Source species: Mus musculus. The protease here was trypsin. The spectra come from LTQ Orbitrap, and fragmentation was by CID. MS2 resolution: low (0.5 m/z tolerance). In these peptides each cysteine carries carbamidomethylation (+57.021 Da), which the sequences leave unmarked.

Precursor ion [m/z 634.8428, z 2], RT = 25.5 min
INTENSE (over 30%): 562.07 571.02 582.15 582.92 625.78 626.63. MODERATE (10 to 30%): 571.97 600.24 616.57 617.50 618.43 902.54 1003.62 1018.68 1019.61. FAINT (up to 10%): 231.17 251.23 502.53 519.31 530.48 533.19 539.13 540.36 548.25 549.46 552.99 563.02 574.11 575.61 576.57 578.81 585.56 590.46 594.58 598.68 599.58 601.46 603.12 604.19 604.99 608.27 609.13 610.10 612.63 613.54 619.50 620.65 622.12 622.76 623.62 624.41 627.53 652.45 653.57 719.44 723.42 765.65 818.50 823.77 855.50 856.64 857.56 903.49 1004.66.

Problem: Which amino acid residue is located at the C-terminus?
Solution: That is arginine (R).

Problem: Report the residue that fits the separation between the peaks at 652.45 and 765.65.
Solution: Peak-to-peak difference 113.20; matches leucine or isoleucine (L/I), residue mass 113.08.

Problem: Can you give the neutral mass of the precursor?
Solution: That works out to 1267.671 Da: (m/z − 1.00728) × 2.

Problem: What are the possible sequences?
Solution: KHTHLSVSFGR (very likely, 85%)

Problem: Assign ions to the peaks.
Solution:
571.02: y10^2+
625.78: p-H2O^2+
562.07: y10-H2O^2+
617.50: b5
600.24: b5-NH3
902.54: y8
1003.62: y9
652.45: y6
765.65: y7
903.49: y8 isotope
653.57: y6 isotope

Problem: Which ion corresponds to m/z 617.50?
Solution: The identity of the m/z 617.50 peak is b5: the first 5 residues (KHTHL), charge 1+.